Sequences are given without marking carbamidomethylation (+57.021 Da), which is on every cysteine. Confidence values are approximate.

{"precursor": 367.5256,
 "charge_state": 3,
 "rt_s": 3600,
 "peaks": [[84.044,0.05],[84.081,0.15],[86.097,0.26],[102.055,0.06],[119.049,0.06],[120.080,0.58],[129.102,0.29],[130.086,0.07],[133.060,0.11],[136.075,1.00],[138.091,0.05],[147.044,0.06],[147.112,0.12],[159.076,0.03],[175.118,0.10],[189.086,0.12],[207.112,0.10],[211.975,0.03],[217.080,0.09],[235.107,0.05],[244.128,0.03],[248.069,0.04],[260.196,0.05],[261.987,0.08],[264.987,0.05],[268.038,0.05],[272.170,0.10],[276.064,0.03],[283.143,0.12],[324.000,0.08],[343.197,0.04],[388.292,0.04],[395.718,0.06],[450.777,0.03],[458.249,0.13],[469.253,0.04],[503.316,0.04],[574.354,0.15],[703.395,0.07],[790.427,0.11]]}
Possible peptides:
* YFSEADKIK, very strong, 99%
Mods: none
Molecular formula: C51H77N11O16
Mass error: -0.0 ppm
Intensity explained: 78%
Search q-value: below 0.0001
Measured neutral mass: 1099.555 Da
Ion assignments:
* 84.044 = Imm-E-18
* 84.081 = Imm-K-17
* 86.097 = Imm-L/I
* 102.055 = Imm-E
* 120.080 = Imm-F
* 129.102 = y1-18
* 130.086 = y1-17
* 136.075 = Imm-Y
* 147.112 = y1
* 189.086 = int(SE-28)
* 207.112 = int(FS-28)
* 217.080 = int(SE)
* 235.107 = int(FS)
* 244.128 = int(DK)
* 260.196 = y2
* 283.143 = a2
* 343.197 = y6-18^2+
* 388.292 = y3
* 395.718 = y7^2+
* 469.253 = y8^2+
* 503.316 = y4
* 574.354 = y5
* 703.395 = y6
* 790.427 = y7

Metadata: Species in the dataset: Homo sapiens and Mus musculus. Enzyme: trypsin. For these measurements the instrument was Q Exactive.